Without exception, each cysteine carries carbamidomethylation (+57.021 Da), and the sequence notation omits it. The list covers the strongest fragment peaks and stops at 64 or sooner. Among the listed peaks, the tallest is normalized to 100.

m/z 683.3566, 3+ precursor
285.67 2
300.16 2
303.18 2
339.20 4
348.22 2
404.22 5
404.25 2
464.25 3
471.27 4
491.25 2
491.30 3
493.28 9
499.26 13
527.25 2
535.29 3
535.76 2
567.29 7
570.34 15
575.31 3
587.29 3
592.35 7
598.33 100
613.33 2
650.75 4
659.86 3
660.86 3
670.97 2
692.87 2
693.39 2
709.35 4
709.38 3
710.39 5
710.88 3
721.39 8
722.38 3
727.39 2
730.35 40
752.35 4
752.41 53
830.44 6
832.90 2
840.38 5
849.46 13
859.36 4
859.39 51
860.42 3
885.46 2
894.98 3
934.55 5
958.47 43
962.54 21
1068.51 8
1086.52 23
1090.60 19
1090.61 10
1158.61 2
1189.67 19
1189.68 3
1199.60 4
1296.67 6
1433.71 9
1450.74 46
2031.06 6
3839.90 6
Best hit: DRNLVPGPLQVEYYTQR [very strong, 99%]
Mods: none
Elemental formula: C91H142N26O28
Protein match: NADH:flavin oxidoreductase/NADH oxidase N-terminal domain-containing protein (OKA104_LOCUS39309, A0A819Z329)
Observed mass: 2047.048 Da
Assigned peaks:
598.33: b5
752.41: b7
859.39: y6
1450.74: y12
958.47: y7
730.35: y5
1086.52: y8
962.54: b9
1090.60: b10
1189.67: b11
570.34: a5
499.26: b4
849.46: b8
493.28: internal PGPLQ
1433.71: y12-NH3
1068.51: y8-H2O
567.29: y4
592.35: internal PGPLQV
1296.67: y10
934.55: a9
404.22: y3
471.27: a4
339.20: internal PLQ
1199.60: y9
659.86: b12(2+)
303.18: y2

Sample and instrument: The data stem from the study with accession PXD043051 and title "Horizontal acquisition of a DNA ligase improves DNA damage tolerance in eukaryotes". The material is from Adineta vaga. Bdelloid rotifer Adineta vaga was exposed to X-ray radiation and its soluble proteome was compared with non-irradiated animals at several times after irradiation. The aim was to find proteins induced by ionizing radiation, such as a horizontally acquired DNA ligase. Conditions of this sample: material: whole animal soluble protein extract. Proteins were subjected to digestion with trypsin. Tandem mass spectra were obtained on timsTOF Pro.